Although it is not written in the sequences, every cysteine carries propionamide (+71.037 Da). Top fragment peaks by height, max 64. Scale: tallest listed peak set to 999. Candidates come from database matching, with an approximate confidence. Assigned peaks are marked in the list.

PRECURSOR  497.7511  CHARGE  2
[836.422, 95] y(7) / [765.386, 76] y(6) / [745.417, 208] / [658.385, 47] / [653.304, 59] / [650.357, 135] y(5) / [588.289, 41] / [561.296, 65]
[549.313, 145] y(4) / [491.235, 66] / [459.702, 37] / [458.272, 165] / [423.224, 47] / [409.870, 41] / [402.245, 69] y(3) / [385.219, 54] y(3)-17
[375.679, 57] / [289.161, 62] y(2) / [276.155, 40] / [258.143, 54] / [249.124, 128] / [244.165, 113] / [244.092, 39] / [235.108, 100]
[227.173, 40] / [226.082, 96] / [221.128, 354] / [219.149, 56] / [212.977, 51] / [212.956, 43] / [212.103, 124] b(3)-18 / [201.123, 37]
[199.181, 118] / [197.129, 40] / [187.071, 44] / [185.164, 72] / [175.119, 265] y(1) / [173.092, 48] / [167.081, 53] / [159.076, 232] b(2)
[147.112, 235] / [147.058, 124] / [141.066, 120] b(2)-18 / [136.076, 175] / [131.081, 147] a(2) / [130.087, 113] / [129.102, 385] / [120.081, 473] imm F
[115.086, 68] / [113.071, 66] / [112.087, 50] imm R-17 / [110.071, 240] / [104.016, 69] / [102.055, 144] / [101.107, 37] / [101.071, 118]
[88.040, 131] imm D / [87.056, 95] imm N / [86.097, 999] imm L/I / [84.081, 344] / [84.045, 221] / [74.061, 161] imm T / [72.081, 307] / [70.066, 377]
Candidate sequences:
  GTADTFLNR - 99%
Molecular formula: C42H67N13O15
Monoisotopic mass: 993.4880 Da
Precursor error: -0.3 ppm
Share of listed intensity explained: 39%
Backbone bonds with an ion: 7 of 8
Protein match: Phosphatidylserine lipase ABHD16A (ABHD16A, Q1JPD2)
Residues the ladder does not order: G1-T2

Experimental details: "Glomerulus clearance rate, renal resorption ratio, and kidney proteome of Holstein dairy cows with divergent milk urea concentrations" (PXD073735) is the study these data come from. Sample from Bos taurus. Recorded for this sample: strain: German Holstein; material: kidney cortex and medulla; medium: total mixed ration, 15% crude protein. Peptides were generated by digestion with trypsin. MS instrument: Q Exactive HF.